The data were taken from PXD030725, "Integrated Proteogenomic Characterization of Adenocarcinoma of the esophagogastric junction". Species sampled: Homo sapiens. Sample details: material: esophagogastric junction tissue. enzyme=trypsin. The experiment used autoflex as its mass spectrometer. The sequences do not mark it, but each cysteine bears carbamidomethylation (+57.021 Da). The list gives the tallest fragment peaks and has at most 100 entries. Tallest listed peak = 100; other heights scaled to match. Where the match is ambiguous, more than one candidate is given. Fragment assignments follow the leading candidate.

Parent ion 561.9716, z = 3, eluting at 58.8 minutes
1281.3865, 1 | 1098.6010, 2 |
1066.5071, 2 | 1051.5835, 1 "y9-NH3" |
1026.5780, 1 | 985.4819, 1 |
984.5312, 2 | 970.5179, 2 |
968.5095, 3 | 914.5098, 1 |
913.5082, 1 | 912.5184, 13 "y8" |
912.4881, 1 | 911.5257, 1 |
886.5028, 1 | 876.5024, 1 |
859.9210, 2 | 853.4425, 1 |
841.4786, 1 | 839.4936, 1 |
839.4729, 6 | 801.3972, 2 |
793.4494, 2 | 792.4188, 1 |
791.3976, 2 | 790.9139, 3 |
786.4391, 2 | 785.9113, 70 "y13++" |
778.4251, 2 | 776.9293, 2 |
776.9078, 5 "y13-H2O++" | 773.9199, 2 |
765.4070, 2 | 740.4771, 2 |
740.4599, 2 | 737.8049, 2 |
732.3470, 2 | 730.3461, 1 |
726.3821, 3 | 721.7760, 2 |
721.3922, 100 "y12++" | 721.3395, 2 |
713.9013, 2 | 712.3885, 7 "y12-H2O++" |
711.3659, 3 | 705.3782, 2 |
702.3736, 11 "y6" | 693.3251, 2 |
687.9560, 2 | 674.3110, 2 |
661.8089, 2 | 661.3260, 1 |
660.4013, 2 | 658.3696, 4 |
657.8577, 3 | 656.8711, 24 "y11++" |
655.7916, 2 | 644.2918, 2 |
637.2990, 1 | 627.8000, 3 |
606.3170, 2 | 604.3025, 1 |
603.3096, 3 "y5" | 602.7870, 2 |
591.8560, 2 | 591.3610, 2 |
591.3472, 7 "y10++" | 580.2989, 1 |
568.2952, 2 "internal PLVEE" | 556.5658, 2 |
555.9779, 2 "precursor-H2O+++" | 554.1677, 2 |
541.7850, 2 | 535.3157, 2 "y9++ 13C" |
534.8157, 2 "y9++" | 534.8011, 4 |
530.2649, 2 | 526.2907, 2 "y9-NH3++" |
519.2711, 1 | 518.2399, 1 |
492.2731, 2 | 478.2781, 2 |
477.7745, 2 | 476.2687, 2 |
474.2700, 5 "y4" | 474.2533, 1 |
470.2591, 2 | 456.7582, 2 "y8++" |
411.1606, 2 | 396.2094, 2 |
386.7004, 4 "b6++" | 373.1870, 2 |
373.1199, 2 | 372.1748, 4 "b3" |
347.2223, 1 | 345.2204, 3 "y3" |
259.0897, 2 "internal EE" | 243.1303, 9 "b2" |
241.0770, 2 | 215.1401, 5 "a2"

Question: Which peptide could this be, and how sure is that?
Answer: LEEMLRPLVEEGLR
ID confidence: secure